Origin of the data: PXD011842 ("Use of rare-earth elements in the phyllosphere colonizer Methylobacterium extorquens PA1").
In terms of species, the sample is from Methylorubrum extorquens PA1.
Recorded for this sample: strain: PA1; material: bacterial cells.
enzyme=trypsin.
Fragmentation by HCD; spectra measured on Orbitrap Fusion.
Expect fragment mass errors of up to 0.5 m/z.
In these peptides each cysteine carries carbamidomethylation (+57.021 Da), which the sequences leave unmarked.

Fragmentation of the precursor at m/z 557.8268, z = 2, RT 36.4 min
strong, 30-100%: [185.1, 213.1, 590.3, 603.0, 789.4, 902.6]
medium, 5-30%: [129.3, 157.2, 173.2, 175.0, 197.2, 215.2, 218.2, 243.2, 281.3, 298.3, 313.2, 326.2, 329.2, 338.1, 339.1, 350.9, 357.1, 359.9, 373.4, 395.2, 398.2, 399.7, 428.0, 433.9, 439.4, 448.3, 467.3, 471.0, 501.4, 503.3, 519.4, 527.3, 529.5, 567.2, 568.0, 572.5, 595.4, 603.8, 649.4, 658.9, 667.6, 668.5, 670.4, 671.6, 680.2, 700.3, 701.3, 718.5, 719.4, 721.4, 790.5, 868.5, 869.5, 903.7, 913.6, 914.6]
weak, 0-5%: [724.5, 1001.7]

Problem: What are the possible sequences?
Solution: LVIAQAATEAK
Assignment confidence: 99%

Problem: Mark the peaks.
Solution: 218.2 (y2); 448.3 (y4); 519.4 (y5); 590.3 (y6); 718.5 (y7); 359.9 (y7^2); 789.4 (y8); 395.2 (y8^2); 902.6 (y9); 1001.7 (y10); 213.1 (b2); 326.2 (b3); 329.2 (y3-18); 572.5 (y6-18); 350.9 (y7-18^2); 649.4 (b7-18); 185.1 (a2); 298.3 (a3); 719.4 (y7+i); 790.5 (y8+i); 903.7 (y9+i)

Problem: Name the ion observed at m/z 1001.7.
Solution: That peak, m/z 1001.7, is y10: the last 10 residues (VIAQAATEAK), charge 1+.

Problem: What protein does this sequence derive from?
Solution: Heme biosynthesis protein HemY (KEC54_03980, A0AAX3WJA2), residues 331 to 341 (other genes whose proteins hold it: 1).

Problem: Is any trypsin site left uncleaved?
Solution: No, none.

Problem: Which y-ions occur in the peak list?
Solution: y2, y4, y5, y6, y7, y8, y9 and y10.